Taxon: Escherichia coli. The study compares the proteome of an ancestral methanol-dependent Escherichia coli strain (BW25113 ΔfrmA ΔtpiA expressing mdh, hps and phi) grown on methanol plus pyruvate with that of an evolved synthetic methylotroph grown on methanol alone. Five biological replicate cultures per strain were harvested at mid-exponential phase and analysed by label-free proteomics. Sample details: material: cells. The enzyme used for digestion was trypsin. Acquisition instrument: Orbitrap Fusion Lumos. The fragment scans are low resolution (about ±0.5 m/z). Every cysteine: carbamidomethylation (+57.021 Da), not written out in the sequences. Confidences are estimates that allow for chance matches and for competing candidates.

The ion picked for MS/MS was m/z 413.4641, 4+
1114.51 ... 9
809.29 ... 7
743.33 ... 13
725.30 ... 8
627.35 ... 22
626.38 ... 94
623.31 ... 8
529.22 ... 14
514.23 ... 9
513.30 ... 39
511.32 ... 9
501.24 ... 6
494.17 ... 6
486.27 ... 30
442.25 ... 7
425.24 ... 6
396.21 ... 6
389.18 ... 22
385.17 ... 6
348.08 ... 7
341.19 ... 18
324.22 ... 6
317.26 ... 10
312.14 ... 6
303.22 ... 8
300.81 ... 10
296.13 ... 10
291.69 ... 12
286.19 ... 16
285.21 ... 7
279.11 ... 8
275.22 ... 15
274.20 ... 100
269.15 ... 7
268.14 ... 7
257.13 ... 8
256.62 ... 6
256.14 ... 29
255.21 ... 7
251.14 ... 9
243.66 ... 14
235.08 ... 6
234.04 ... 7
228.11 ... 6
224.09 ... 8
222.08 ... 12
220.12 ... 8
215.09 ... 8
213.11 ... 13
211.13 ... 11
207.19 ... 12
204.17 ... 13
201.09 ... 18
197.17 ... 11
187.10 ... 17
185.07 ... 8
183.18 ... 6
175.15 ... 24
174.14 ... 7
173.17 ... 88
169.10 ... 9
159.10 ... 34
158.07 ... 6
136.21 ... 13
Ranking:
1. ERKDVDVWHPDVR (confidence 99%)
Mods: none
Elemental formula: C72H111N23O22
Calculated mass: 1649.8274 Da
Explained intensity: 36%
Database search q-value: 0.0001
Neutral mass: 1649.827 Da
Fragment ions:
y1 175.15
y2 274.20
y3 389.18
y4 486.27
y4 2+ 243.66
y5 623.31
y5 2+ 312.14
y6 809.29
b2 286.19
b4 529.22
b6 743.33
y1-NH3 158.07
y2-H2O 256.14
b2-H2O 268.14
b4-H2O 511.32
b6-H2O 725.30
a4 501.24
imm W 159.10